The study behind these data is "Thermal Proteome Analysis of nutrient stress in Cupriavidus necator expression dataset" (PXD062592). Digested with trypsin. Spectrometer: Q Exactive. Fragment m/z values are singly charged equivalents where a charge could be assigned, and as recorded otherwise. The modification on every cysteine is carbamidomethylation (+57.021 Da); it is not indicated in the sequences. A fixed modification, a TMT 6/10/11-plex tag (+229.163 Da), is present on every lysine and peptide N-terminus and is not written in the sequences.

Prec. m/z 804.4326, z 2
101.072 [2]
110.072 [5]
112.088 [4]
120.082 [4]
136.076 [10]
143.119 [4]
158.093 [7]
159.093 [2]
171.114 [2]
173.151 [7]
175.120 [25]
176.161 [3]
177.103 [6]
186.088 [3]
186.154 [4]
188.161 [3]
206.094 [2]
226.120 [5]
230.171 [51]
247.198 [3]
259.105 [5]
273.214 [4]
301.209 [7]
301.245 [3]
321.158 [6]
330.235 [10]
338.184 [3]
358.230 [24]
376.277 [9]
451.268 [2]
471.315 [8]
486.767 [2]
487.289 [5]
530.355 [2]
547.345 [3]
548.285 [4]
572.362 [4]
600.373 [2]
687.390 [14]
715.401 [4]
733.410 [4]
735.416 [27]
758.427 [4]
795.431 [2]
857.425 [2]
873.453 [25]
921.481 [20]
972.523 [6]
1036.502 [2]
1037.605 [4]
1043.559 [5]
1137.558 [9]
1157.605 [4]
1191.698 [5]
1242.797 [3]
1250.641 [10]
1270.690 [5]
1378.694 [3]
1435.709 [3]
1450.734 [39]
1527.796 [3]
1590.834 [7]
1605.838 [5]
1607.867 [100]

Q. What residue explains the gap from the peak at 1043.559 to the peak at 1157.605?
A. The spacing comes out at 114.046. That corresponds to asparagine (N), residue mass 114.043.

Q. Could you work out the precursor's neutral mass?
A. 1606.851 Da, found by subtracting 1.00728 from the m/z and multiplying the difference by 2.

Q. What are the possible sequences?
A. QLTDADVANLYR
Confidence in the match: almost certain
Also possible: none in contention

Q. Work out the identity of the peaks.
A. y1+ (175.120), y2+ (338.184), y3+ (451.268), y6+ (735.416), y8+ (921.481), y9+ (1036.502), y10+ (1137.558), y11+ (1250.641), b1+ (358.230), b2+ (471.315), b3+ (572.362), b4+ (687.390), b5+ (758.427), b6+ (873.453), b7+ (972.523), b8+ (1043.559), b9+ (1157.605), b10+ (1270.690), y1-NH3+ (158.093), y2-NH3+ (321.158), y4-NH3+ (548.285), a1+ (330.235), p-H2O++ (795.431), p+ (1607.867), int. VA-CO (143.119), int. VA (171.114), int. AN (186.088), imm. Q (101.072), imm. R-NH3 (112.088), imm. Y (136.076), whole tag (230.171)

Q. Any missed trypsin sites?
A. The peptide contains none.